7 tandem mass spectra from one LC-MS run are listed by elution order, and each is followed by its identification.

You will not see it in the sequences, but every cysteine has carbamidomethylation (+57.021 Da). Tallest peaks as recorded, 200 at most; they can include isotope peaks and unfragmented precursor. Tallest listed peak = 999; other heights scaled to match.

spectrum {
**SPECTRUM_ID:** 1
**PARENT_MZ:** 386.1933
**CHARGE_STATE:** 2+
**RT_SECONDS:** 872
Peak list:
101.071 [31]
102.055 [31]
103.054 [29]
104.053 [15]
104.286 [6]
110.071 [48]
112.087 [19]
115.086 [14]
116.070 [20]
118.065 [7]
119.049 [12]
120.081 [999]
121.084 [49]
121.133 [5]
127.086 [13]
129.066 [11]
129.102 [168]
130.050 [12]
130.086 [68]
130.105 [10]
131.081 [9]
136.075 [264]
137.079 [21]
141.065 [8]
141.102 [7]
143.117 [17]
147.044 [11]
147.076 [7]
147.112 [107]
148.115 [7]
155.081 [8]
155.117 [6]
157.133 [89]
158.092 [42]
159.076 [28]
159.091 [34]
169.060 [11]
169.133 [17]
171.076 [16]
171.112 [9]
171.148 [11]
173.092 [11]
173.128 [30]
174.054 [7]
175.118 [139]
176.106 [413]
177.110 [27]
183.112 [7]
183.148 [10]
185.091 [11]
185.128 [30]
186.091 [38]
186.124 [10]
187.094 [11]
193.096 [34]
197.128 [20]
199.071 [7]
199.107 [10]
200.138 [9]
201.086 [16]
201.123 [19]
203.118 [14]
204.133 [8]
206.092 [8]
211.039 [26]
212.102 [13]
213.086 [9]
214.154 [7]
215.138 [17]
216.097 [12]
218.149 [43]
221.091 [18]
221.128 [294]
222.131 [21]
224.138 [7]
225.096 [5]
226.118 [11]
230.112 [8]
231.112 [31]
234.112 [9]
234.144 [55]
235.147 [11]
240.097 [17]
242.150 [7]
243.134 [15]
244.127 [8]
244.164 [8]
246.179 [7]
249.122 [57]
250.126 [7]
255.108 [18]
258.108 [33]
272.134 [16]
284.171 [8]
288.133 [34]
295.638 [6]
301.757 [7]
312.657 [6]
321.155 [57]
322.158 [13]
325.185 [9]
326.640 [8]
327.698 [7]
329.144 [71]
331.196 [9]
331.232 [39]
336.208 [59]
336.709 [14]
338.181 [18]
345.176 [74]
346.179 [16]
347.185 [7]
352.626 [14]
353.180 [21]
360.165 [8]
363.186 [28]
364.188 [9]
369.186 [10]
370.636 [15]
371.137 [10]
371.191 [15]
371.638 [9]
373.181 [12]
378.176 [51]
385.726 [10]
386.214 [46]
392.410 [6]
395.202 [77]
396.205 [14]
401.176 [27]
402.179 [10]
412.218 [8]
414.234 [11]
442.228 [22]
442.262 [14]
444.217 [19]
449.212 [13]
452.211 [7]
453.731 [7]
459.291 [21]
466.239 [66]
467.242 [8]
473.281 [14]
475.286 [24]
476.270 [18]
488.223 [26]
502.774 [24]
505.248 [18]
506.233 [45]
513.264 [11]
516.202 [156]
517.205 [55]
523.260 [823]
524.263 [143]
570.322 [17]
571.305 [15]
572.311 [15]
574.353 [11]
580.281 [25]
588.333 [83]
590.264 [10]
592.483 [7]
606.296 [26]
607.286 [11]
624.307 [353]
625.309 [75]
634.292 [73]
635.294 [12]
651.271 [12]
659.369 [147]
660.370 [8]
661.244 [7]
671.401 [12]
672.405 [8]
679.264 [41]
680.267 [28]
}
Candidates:
1. FTGAGYR: 99%
Modifications: none
Formula: C35H50N10O10
Backbone bonds with an ion: 6 of 6
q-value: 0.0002
Stretches of unproven order: none
Fragment matches:
immonium F	120.08
y(5)+	523.26
y(6)+	624.31
a(2)+	221.13
immonium Y	136.08
y(5)+ isotope	524.26
y(1)+	175.12
y(3)+	395.20
y(6)+ isotope	625.31
y(4)+	466.24
y(2)-NH3+	321.16
b(2)+	249.12
y(3)-NH3+	378.18
immonium F isotope	121.08
y(5)-NH3+	506.23
y(1)-NH3+	158.09
GY-CO internal	193.10
b(3)-H2O+	288.13
GA-CO internal	101.07
b(2)-H2O+	231.11
TG internal	159.08
y(6)-H2O+	606.30
immonium Y isotope	137.08
a(2)+ isotope	222.13
immonium R-NH3	112.09
y(2)+	338.18
GY internal	221.09
y(3)+ isotope	396.21
y(2)-NH3+ isotope	322.16
TGA-H2O internal	212.10
y(4)-NH3+	449.21
y(6)-NH3+	607.29
GA internal	129.07
TG-CO internal	131.08
TGA internal	230.11
TG-H2O internal	141.07
y(4)+ isotope	467.24
b(2)+ isotope	250.13
y(6)++	312.66

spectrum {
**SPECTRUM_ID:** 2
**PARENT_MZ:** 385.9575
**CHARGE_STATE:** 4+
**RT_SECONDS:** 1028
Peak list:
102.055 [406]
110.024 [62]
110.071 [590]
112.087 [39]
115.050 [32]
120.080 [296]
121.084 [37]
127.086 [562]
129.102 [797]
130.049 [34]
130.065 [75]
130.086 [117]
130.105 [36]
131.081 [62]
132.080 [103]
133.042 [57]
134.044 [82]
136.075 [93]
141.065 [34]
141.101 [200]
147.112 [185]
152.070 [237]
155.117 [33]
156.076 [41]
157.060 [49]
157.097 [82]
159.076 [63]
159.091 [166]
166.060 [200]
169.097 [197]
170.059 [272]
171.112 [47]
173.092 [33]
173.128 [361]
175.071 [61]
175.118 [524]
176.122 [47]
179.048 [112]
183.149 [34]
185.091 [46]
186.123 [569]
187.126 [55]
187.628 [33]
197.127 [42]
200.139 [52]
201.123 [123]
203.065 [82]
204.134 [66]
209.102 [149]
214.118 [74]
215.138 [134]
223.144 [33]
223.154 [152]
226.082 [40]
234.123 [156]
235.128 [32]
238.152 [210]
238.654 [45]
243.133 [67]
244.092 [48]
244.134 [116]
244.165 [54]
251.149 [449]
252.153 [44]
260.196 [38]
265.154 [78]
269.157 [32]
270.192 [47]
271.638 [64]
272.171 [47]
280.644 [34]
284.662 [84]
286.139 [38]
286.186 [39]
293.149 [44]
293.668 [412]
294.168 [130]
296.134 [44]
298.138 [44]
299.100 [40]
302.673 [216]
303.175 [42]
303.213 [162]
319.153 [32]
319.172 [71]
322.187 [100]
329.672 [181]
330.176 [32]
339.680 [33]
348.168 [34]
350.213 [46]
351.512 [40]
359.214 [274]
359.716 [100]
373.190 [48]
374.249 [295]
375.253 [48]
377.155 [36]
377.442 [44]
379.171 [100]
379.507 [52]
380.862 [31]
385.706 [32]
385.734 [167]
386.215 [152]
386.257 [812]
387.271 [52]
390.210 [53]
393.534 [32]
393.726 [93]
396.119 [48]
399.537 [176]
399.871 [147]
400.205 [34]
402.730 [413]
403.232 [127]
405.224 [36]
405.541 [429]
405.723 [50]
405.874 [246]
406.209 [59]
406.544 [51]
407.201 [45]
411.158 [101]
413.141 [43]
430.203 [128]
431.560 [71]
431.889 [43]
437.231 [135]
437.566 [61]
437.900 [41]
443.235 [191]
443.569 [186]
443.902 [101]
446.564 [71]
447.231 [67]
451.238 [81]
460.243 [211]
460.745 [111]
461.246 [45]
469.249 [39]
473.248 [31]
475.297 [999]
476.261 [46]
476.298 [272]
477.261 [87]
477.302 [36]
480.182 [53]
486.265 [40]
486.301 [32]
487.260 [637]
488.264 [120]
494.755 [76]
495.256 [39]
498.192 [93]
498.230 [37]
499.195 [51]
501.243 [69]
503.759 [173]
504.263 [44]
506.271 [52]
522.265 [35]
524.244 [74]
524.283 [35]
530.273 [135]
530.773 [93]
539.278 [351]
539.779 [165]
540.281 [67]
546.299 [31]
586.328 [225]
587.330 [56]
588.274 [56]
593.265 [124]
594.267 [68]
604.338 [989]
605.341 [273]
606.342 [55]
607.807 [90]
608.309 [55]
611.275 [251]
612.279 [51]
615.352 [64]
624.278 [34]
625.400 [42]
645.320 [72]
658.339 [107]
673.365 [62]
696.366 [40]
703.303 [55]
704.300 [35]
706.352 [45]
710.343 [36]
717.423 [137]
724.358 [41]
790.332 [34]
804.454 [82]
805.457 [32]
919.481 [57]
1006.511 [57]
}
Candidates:
1. NVLHASDSLETAKR: 99%
Modifications: none
Formula: C64H109N21O23
Backbone bonds with an ion: 13 of 13
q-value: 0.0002
Stretches of unproven order: none
Fragment matches:
y(4)+	475.30
y(5)+	604.34
immonium H	110.07
a(2)+	186.12
y(1)+	175.12
LH internal	251.15
y(11)+++	405.54
y(7)++	402.73
y(5)-H2O++	293.67
immonium E	102.06
SL-CO internal	173.13
y(10)++	539.28
y(3)+	374.25
y(6)++	359.21
y(5)+ isotope	605.34
y(4)+ isotope	476.30
y(11)+++ isotope	405.87
y(5)-H2O+	586.33
y(5)++	302.67
y(8)++	460.24
y(4)++	238.15
y(12)+++	443.24
y(12)+++ isotope	443.57
y(9)++	503.76
y(10)++ isotope	539.78
y(2)+	303.21
LH-CO internal	223.15
HA internal	209.10
y(6)+	717.42
y(10)-H2O++	530.27
LE-CO internal	215.14
y(5)-H2O++ isotope	294.17
y(7)++ isotope	403.23
SL internal	201.12
y(8)++ isotope	460.75
y(12)+++ 2nd isotope	443.90
HASD internal	411.16
LHA internal	322.19
y(6)++ isotope	359.72
y(7)-H2O++	393.73
y(10)-H2O++ isotope	530.77
y(11)++	607.81
SD internal	203.07
y(7)+	804.45
y(8)-H2O++	451.24
y(9)-H2O++	494.76
b(2)+	214.12
LE internal	243.13
b(4)-NH3+	447.23
y(10)++ 2nd isotope	540.28
AS internal	159.08
AS-CO internal	131.08
SD-CO internal	175.07
y(11)+++ 2nd isotope	406.21
y(8)+	919.48
y(9)+	1006.51
y(5)-H2O+ isotope	587.33
y(11)++ isotope	608.31
a(2)+ isotope	187.13
y(5)+ 2nd isotope	606.34
AK internal	200.14
y(11)+++ 3rd isotope	406.54
y(3)+ isotope	375.25
y(1)+ isotope	176.12
y(13)+++	476.26
y(6)-H2O++	350.21
y(8)++ 2nd isotope	461.25
y(4)++ isotope	238.65
y(9)++ isotope	504.26
HAS internal	296.13
LH internal isotope	252.15
y(5)++ isotope	303.18
immonium R-NH3	112.09
y(9)-H2O++ isotope	495.26
y(2)-NH3+	286.19
y(4)+ 2nd isotope	477.30
AS-H2O internal	141.07
TA internal	173.09
y(7)+ isotope	805.46

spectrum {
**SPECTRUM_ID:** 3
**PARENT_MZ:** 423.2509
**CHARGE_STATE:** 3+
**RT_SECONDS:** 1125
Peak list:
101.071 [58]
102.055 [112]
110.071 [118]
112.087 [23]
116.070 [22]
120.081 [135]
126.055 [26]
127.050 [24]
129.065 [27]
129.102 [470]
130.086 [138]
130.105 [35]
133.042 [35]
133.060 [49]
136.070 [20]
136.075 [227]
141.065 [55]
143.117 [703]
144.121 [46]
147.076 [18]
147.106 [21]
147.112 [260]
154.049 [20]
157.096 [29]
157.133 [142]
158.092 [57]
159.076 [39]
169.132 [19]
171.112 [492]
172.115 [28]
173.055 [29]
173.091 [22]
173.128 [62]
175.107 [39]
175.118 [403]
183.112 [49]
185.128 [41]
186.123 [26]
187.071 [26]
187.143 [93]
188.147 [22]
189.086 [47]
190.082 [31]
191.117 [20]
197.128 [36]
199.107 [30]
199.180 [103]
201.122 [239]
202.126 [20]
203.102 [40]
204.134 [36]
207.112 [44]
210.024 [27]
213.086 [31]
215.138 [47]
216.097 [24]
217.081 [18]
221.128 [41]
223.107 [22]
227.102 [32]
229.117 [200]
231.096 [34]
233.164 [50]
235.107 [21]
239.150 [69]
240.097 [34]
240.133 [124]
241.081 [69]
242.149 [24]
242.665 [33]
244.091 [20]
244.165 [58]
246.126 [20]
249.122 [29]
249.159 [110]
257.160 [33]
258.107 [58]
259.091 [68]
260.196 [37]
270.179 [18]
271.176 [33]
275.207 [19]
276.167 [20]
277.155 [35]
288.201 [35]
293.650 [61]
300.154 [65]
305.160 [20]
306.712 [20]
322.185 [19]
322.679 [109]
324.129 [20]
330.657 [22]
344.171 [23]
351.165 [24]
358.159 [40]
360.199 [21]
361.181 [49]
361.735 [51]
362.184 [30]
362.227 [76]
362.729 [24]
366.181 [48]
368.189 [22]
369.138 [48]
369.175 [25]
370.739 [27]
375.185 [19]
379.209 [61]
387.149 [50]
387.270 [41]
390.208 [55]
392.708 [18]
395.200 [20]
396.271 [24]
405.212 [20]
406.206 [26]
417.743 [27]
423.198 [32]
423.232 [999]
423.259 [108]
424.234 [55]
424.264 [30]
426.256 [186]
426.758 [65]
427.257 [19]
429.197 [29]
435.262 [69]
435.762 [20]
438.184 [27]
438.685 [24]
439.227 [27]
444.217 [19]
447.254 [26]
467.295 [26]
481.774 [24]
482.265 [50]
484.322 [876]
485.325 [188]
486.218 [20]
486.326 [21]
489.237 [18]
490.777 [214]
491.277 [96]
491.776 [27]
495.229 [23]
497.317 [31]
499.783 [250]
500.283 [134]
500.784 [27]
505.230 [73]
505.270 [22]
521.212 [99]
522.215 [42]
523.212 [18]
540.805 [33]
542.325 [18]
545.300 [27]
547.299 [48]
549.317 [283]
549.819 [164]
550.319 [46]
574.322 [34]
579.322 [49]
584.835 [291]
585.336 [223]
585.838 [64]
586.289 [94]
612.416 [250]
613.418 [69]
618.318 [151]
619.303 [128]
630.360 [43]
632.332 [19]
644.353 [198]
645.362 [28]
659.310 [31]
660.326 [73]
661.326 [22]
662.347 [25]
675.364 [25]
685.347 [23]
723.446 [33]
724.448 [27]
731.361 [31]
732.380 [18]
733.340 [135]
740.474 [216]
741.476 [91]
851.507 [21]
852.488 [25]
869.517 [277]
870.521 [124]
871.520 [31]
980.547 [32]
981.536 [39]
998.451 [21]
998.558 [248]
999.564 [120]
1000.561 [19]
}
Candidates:
1. VAVEEQKPVIR: 99%
Modifications: none
Formula: C56H98N16O17
Backbone bonds with an ion: 10 of 10
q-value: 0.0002
Stretches of unproven order: none
Fragment matches:
y(4)+	484.32
a(2)+	143.12
b(2)+	171.11
y(1)+	175.12
y(10)++	584.84
y(9)++	549.32
y(7)+	869.52
y(8)++	499.78
y(5)+	612.42
y(8)+	998.56
VE-CO internal	201.12
y(10)++ isotope	585.34
y(6)+	740.47
b(9)++	490.78
VE internal	229.12
y(4)+ isotope	485.33
y(7)-H2O++	426.26
y(9)++ isotope	549.82
y(8)++ isotope	500.28
y(7)+ isotope	870.52
y(8)+ isotope	999.56
immonium E	102.06
b(9)++ isotope	491.28
y(6)+ isotope	741.48
y(6)-NH3++	362.23
y(7)++	435.26
y(5)+ isotope	613.42
EE-H2O internal	241.08
EE internal	259.09
y(7)-H2O++ isotope	426.76
AVE internal	300.15
y(10)++ 2nd isotope	585.84
EQ internal	258.11
immonium Q	101.07
y(1)-NH3+	158.09
EEQ internal	387.15
EEQ-H2O internal	369.14
y(9)++ 2nd isotope	550.32
a(2)+ isotope	144.12
y(3)+	387.27
VEE internal	358.16
y(8)-NH3+	981.54
PV internal	197.13
y(2)+	288.20
EQ-H2O internal	240.10
EE-CO internal	231.10
QK internal	257.16
y(9)-NH3++	540.81
y(2)-NH3+	271.18
y(6)-NH3+	723.45
y(4)++	242.67
y(7)+ 2nd isotope	871.52
AVEE internal	429.20
b(2)+ isotope	172.12
y(6)++	370.74
y(6)-NH3+ isotope	724.45
b(9)++ 2nd isotope	491.78
y(8)++ 2nd isotope	500.78
y(4)-NH3+	467.30
y(7)-NH3+	852.49
y(6)-NH3++ isotope	362.73
immonium R-NH3	112.09
y(7)-H2O+	851.51
y(4)+ 2nd isotope	486.33
VEEQ internal	486.22
y(5)++	306.71
VE-CO internal isotope	202.13
y(7)++ isotope	435.76
y(7)-H2O++ 2nd isotope	427.26
y(8)+ 2nd isotope	1000.56
PV-CO internal	169.13
b(7)++	392.71
b(3)+	270.18

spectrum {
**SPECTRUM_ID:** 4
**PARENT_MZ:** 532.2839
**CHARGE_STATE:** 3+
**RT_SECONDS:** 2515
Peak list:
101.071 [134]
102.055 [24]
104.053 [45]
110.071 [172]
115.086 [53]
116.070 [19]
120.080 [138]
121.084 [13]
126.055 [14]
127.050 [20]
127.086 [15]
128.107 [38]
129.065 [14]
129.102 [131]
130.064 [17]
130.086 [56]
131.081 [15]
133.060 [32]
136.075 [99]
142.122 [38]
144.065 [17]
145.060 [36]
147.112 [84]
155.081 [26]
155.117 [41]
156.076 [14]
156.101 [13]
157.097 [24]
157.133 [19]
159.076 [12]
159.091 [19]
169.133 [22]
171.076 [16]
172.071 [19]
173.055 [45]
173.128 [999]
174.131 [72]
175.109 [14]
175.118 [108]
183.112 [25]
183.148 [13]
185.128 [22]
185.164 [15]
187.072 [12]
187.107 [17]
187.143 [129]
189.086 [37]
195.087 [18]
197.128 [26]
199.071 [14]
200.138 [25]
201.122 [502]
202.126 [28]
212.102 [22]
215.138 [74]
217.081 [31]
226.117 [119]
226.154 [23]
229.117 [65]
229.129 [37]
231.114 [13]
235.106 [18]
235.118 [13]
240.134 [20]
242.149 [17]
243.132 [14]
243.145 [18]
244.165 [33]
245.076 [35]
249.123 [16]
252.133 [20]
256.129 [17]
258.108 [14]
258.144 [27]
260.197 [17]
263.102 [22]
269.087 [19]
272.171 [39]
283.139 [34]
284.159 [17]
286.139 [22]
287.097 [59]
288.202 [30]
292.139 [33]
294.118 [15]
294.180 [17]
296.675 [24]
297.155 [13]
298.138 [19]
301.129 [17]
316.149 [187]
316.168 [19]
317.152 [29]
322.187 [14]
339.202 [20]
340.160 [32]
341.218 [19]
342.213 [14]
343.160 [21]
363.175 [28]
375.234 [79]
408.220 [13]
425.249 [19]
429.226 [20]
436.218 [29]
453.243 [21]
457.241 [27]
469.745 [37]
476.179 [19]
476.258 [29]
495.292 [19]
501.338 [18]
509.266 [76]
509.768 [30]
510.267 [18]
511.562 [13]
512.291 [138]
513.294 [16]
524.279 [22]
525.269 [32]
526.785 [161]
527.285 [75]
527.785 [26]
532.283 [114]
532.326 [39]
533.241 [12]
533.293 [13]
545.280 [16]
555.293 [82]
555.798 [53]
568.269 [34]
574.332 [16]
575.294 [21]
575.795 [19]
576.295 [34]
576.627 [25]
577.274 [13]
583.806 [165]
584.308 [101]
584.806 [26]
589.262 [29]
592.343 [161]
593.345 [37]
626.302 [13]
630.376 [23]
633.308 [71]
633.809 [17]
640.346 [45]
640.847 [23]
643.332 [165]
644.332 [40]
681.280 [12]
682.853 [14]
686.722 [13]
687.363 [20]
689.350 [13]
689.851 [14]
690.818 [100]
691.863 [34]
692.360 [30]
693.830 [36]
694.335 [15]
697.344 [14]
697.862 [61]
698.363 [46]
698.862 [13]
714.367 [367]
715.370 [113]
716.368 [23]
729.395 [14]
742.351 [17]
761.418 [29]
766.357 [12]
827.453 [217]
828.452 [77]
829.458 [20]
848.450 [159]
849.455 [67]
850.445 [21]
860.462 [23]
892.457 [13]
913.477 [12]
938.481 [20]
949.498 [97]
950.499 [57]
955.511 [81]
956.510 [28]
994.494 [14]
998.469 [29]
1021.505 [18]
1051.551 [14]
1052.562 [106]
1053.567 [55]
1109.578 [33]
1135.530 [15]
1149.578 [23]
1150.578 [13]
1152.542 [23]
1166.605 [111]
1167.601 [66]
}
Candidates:
1. TVDIGGPQLAMHSIR: 99%
Modifications: none
Formula: C68H115N21O21S
Backbone bonds with an ion: 13 of 14
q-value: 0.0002
Stretches of unproven order: T1-V2
Fragment matches:
a(2)+	173.13
b(2)+	201.12
y(6)+	714.37
y(7)+	827.45
b(3)+	316.15
immonium H	110.07
y(11)++	583.81
y(5)+	643.33
y(9)++	526.79
y(4)+	512.29
immonium Q	101.07
PQ internal	226.12
prec+++	532.28
y(6)+ isotope	715.37
y(11)+	1166.61
y(1)+	175.12
y(9)+	1052.56
y(11)++ isotope	584.31
y(10)++	555.29
y(8)+	955.51
y(3)+	375.23
y(7)+ isotope	828.45
y(9)++ isotope	527.29
a(2)+ isotope	174.13
y(11)+ isotope	1167.60
DI internal	229.12
y(13)++	697.86
y(9)+ isotope	1053.57
y(10)++ isotope	555.80
y(13)++ isotope	698.36
y(12)++	640.35
immonium M	104.05
y(5)+ isotope	644.33
y(8)-NH3++	469.75
GPQ internal	283.14
y(10)+	1109.58
GGPQ internal	340.16
b(6)-H2O+	525.27
y(2)+	288.20
b(3)+ isotope	317.15
b(2)+ isotope	202.13
y(8)+ isotope	956.51
GP internal	155.08
y(9)++ 2nd isotope	527.79
y(11)++ 2nd isotope	584.81
b(2)-H2O+	183.11
y(12)++ isotope	640.85
y(6)+ 2nd isotope	716.37
y(11)-NH3+	1149.58
GGP internal	212.10
LA internal	185.13
DIG internal	286.14
DIGG internal	343.16
y(11)-NH3++	575.29
y(8)-NH3+	938.48
PQL internal	339.20
y(7)+ 2nd isotope	829.46
b(3)-H2O+	298.14
y(11)-NH3++ isotope	575.80
LA-CO internal	157.13
LAM internal	316.17
QL internal	242.15
y(4)+ isotope	513.29
GP-CO internal	127.09
y(13)-NH3++ isotope	689.85
y(6)-NH3+	697.34
y(5)-NH3+	626.30
y(13)++ 2nd isotope	698.86
y(11)-NH3+ isotope	1150.58
y(13)-NH3++	689.35

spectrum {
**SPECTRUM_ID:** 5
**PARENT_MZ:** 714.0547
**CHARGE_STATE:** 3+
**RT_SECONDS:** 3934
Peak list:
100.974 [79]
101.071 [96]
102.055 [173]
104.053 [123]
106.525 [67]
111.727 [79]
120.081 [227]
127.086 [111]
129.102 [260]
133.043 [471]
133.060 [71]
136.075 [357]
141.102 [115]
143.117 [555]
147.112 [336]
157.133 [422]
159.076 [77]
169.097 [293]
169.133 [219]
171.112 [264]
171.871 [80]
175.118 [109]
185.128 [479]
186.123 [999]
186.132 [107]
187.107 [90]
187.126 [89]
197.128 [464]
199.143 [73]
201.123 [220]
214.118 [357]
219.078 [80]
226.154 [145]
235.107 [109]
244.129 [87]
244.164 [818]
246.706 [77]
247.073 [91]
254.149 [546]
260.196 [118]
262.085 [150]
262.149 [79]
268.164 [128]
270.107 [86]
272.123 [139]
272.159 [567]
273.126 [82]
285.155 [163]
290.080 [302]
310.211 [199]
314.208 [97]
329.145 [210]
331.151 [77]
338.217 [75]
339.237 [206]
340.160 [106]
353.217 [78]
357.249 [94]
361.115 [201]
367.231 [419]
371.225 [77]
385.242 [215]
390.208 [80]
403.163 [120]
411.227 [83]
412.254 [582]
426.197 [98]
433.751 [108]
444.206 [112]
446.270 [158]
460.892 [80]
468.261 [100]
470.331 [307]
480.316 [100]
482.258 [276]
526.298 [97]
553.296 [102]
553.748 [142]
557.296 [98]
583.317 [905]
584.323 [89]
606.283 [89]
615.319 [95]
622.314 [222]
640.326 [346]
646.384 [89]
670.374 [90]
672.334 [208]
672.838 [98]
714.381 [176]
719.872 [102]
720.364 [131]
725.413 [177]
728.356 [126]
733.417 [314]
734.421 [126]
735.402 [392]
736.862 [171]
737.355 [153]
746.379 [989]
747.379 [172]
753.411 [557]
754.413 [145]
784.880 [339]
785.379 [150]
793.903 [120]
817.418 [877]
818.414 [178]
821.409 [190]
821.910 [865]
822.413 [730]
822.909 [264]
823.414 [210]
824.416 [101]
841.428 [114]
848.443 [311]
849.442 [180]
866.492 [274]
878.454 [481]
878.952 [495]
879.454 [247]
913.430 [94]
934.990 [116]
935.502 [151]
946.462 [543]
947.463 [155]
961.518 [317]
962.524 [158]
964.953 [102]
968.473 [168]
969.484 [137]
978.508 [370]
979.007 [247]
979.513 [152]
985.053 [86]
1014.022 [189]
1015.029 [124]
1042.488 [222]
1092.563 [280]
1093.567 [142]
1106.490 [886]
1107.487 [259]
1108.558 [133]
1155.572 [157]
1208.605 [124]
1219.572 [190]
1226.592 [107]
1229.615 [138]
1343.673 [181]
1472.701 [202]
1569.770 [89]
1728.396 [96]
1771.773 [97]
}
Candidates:
1. IASLIGLEGGHMIDSSLGTLR: 99%
Modifications: none
Formula: C92H158N26O30S
Backbone bonds with an ion: 15 of 20
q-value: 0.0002
Stretches of unproven order: G6-L7, S16-L17, G18-L20
Fragment matches:
y(3)-H2O++	186.12
y(16)++	821.91
a(3)+	244.16
y(16)++ isotope	822.41
b(3)+	272.16
b(3)-H2O+	254.15
y(17)++ isotope	878.95
y(17)++	878.45
b(2)+	185.13
a(2)+	157.13
b(4)-H2O+	367.23
y(19)++	978.51
y(15)-NH3++	784.88
y(9)+	961.52
y(7)+	733.42
y(8)+	848.44
y(10)+	1092.56
y(16)++ 2nd isotope	822.91
y(17)++ 2nd isotope	879.45
y(19)++ isotope	979.01
b(4)+	385.24
y(16)++ 3rd isotope	823.41
y(13)++	672.33
y(14)+	1472.70
y(20)++	1014.02
y(13)+	1343.67
y(8)+ isotope	849.44
immonium E	102.06
y(14)++	736.86
y(4)+	446.27
y(9)+ isotope	962.52
y(19)++ 2nd isotope	979.51
y(15)-NH3++ isotope	785.38
y(10)+ isotope	1093.57
y(11)+	1229.62
y(7)+ isotope	734.42
y(14)-NH3++	728.36
immonium M	104.05
y(18)++	934.99
y(1)+	175.12
b(2)+ isotope	186.13
b(5)-H2O+	480.32
y(13)++ isotope	672.84
SLI internal	314.21
y(11)++	615.32
a(4)+	357.25
y(6)+	646.38
SLIG internal	371.23

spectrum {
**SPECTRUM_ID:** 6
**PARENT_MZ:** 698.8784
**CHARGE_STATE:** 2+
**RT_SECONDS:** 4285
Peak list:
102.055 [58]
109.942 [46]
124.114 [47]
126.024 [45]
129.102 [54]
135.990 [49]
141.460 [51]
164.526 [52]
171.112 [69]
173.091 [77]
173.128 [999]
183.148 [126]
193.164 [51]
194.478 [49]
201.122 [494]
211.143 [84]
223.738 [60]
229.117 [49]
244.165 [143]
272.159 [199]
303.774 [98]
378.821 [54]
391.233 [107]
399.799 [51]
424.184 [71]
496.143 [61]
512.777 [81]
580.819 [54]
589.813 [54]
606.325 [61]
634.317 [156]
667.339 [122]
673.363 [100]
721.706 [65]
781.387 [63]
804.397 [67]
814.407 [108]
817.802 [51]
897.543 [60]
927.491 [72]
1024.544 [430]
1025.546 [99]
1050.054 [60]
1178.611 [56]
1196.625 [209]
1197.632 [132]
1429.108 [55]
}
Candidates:
1. TVATPLFFEFPK: 99%
Modifications: none
Formula: C70H101N13O17
Backbone bonds with an ion: 8 of 11
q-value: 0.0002
Stretches of unproven order: T1-V2, F8-E9, P11-K12
Fragment matches:
a(2)+	173.13
b(2)+	201.12
y(8)+	1024.54
y(10)+	1196.63
b(3)+	272.16
PLFFE internal	634.32
y(2)+	244.17
y(10)+ isotope	1197.63
PL-CO internal	183.15
y(5)+	667.34
y(6)+	814.41
y(3)+	391.23
y(8)+ isotope	1025.55
PL internal	211.14
y(8)++	512.78
AT internal	173.09
y(7)+	927.49
FFE internal	424.18
VA internal	171.11
PLFFEF internal	781.39
immonium E	102.06
y(10)-H2O+	1178.61
y(1)-H2O+	129.10
y(10)-H2O++	589.81

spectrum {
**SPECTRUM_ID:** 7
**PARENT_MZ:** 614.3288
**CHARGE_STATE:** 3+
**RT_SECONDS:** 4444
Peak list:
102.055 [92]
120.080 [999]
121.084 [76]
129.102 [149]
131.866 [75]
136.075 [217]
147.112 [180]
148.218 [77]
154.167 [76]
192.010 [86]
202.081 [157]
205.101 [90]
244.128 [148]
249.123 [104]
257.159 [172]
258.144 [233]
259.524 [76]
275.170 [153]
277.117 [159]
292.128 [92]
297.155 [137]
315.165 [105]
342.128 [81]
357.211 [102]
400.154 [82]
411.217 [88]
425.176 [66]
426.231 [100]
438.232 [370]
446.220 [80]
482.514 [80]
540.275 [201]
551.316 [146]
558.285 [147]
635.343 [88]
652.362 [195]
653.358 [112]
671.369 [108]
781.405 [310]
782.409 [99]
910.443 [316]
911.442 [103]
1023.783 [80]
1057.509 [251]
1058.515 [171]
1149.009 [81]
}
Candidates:
1. NSISGVILFEETLYQK: 99%
Modifications: none
Formula: C84H133N19O27
Backbone bonds with an ion: 12 of 15
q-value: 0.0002
Stretches of unproven order: N1-S2, S4-V6
Fragment matches:
immonium F	120.08
y(3)+	438.23
y(7)+	910.44
y(6)+	781.41
y(8)+	1057.51
y(2)-NH3+	258.14
immonium Y	136.08
b(6)-H2O+	540.28
y(5)+	652.36
y(1)+	147.11
y(2)-H2O+	257.16
y(8)+ isotope	1058.52
FE internal	277.12
b(2)+	202.08
y(2)+	275.17
y(1)-H2O+	129.10
SGV internal	244.13
b(6)+	558.29
y(4)+	551.32
b(3)-H2O+	297.16
b(7)+	671.37
b(3)+	315.17
FE-CO internal	249.12
y(7)+ isotope	911.44
ISGV internal	357.21
y(6)+ isotope	782.41
immonium E	102.06
YQ internal	292.13
immonium F isotope	121.08

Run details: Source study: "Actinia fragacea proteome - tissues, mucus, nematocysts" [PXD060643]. The sample was taken from Actinia fragacea. The sample: extract: SDT buffer protein extract, trypsin digest. Proteolytic enzyme: trypsin. Acquired on Q Exactive HF.